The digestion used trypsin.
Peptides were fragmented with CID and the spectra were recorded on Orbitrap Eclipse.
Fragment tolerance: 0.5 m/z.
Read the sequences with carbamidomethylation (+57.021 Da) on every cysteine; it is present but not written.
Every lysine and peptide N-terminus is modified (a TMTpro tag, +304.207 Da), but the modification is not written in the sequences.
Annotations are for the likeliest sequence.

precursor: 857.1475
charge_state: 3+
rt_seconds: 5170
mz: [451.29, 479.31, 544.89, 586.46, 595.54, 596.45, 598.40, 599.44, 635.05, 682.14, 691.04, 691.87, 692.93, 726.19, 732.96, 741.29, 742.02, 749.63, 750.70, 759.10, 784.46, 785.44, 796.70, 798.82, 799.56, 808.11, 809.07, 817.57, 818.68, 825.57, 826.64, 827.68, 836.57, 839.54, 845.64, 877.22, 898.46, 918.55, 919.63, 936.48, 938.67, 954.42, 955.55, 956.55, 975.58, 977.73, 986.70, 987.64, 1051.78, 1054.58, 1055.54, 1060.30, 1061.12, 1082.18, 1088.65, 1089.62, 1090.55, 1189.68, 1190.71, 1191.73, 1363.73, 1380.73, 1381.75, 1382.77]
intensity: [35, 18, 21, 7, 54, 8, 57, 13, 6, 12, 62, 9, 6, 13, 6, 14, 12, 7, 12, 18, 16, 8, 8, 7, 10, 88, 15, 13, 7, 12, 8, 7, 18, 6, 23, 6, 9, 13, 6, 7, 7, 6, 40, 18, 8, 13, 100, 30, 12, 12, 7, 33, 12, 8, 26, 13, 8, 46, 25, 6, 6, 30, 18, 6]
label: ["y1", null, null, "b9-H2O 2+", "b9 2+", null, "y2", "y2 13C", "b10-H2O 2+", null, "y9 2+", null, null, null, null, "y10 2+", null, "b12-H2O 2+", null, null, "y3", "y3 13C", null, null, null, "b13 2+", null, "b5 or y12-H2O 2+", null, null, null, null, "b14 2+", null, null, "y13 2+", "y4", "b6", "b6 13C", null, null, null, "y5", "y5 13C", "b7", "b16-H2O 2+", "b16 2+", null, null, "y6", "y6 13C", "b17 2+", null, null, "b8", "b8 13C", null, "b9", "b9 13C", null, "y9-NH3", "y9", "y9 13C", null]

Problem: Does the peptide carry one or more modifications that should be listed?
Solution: No, none.

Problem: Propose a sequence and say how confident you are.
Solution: ELAQATGLTPTQVGNWFK
Chance of being right: 0.99
Close rivals: -